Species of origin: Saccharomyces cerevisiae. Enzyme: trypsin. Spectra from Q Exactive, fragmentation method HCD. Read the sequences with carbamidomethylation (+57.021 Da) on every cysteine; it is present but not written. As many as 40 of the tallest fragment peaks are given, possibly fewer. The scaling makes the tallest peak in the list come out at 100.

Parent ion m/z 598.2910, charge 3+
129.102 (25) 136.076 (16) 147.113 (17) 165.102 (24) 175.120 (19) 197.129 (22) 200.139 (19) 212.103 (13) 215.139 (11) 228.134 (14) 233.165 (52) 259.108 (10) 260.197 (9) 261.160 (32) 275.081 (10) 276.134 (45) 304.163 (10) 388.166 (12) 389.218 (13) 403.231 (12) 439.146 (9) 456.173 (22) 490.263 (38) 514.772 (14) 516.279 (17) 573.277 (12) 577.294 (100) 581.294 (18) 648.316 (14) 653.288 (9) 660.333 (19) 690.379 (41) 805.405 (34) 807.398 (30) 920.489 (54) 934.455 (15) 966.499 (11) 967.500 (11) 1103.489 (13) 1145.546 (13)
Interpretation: FIINCPNEDLSSVER
Estimated confidence: 99%
PTMs: only the fixed ones; Molecular formula: C76H121N21O27S; Theoretical neutral mass: 1791.8461 Da; Error: +2.8 ppm; Explained intensity: 57%; Protein match: m7GpppN-mRNA hydrolase (DCP2, P53550); Location: 26-40; Organism: Saccharomyces cerevisiae; Precursor neutral mass: 1791.851 Da; Order not shown by the fragments: F1-I2, I3-N4, P6-N7
Peak labels:
mz,ion
577.294,y5
233.165,a2
690.379,y6
490.263,y4
805.405,y7
261.160,b2
456.173,int(PNED)
175.120,y1
200.139,int(IN-28)
934.455,y8
228.134,int(IN)
648.316,b5
1145.546,y10
212.103,int(PN)
1103.489,b9
388.166,int(INC)
573.277,y10^2
403.231,y3
304.163,y2
275.081,int(NC)
653.288,y11^2